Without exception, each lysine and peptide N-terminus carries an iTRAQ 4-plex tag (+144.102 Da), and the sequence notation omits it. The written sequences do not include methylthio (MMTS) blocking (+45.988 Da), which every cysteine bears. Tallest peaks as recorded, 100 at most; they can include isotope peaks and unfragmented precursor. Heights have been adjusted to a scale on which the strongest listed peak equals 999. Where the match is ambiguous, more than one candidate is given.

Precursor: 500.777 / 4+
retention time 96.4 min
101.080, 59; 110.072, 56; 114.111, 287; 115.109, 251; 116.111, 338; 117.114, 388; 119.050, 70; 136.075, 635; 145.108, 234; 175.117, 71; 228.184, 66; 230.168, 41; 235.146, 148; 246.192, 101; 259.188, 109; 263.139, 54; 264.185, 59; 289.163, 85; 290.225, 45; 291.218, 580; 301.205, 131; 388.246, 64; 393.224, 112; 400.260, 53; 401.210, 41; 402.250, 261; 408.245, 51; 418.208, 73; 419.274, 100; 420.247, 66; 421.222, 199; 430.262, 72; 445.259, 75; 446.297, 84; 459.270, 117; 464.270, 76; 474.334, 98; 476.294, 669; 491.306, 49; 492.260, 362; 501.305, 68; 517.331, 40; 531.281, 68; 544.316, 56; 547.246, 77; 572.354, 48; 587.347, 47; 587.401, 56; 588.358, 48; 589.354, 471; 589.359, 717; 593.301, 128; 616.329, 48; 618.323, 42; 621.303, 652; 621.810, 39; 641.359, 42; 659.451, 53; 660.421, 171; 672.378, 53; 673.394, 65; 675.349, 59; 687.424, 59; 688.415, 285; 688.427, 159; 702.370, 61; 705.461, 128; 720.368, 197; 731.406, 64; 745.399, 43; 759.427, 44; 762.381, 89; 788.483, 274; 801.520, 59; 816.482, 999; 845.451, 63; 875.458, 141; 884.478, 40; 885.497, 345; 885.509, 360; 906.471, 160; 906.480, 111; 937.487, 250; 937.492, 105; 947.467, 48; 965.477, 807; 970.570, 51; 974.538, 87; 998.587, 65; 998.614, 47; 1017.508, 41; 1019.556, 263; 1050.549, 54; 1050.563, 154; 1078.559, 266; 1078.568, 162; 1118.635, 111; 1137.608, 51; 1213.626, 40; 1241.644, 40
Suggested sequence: GKDVQCIYVAIGQK [0.99]
Elemental formula: C80[13C]9H150N21[15N]3O23S2
Monoisotopic mass: 1999.0960 Da
Bond coverage: 11 of 13
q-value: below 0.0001
From protein: ATP synthase subunit alpha (atpA, B5ER44)
Residues: 189-202
Residues the ladder does not order: G1-K2, A10-I11
Assigned peaks: 114.111 [reporter], 115.109 [reporter], 116.111 [reporter], 117.114 [reporter], 136.075 [Imm-Y], 145.108 [cleaved tag], 291.218 [y1], 402.250 [y2-NH3], 419.274 [y2], 459.270 [y3-NH3], 474.334 [b2], 476.294 [y3], 531.281 [b7-NH3++], 572.354 [y4-NH3], 589.354 [b3], 660.421 [y5], 688.427 [b4], 788.483 [a5], 816.482 [b5], 937.487 [a6], 947.467 [b6-H2O], 965.477 [b6], 1078.559 [b7], 1213.626 [a8], 1241.644 [b8]
Probable co-eluting peptide: FEAEVYVLSKEEGGR [z=4] - 175.117 [y1], 289.163 [y3], 418.208 [y4], 421.222 [b2], 492.260 [b3], 547.246 [y5], 621.303 [b4], 720.368 [b5], 906.480 [y7], 1019.556 [y8], 1118.635 [y9]

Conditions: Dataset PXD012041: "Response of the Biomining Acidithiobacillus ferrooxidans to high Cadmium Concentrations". The biological material was derived from Acidithiobacillus ferrooxidans ATCC 53993. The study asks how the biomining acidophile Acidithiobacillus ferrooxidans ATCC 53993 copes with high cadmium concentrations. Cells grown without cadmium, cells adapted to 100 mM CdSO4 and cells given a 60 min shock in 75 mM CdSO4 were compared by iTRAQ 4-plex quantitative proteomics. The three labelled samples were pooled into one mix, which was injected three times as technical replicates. Conditions of this sample: strain: ATCC 53993; material: cells; itraq mix: control (114), adapted to 100 mM CdSO4 (115), 60 min shock in 75 mM CdSO4 (116). Enzyme used for proteolysis: trypsin. Instrument | TripleTOF 5600.